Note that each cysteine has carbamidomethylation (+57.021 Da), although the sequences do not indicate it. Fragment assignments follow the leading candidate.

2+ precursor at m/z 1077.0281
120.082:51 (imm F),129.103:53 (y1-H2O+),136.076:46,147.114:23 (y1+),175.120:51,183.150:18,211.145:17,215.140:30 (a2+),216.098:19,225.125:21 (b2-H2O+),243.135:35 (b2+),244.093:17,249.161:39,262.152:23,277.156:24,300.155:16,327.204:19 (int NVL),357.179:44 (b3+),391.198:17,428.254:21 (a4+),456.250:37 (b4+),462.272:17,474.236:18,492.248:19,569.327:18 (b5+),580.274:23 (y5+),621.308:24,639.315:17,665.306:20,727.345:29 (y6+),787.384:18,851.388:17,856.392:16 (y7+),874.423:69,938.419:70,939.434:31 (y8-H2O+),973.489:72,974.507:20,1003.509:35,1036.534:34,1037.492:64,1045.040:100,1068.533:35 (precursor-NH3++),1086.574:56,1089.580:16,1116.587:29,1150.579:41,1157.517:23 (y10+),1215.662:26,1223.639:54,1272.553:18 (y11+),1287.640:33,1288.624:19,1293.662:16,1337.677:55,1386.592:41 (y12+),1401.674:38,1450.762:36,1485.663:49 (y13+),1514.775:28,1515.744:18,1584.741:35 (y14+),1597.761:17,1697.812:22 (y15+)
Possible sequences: {"LENVLVVNDAETEFNFGDK": 0.99}
Modifications: none
Bonds covered: 12 of 18
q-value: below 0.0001
Protein: Aminopeptidase P1 (APP1, F4JQH3)
Observed mass: 2152.042 Da
Order not fixed by the main ion series: L1-E2, A10-T12, N15-D18
Likely also present: YINTFLNHLVSWNAAM[Oxidation]SR, 2+, precursor 1077.03. Ions: y1+ = 175.120 | y2+ = 262.152 | b2+ = 277.156 | b3+ = 391.198 | b4+ = 492.248 | b5+ = 639.315 | y6+ = 665.306 | y7+ = 851.388 | y8+ = 938.419 | b8+ = 1003.509 | y9+ = 1037.492 | b9+ = 1116.587 | y10+ = 1150.579 | b10+ = 1215.662 | y11+ = 1287.640 | y12+ = 1401.674

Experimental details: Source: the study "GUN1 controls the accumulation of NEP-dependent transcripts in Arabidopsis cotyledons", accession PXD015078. The material is from Arabidopsis thaliana. Conditions of this sample: strain: Col-0; genotype: wild type; material: seedlings (cotyledons); treatment: none (no lincomycin); time: 6 days after sowing; extract: soluble protein fraction. The peptides come from proteins digested with trypsin. Data were collected on Q Exactive.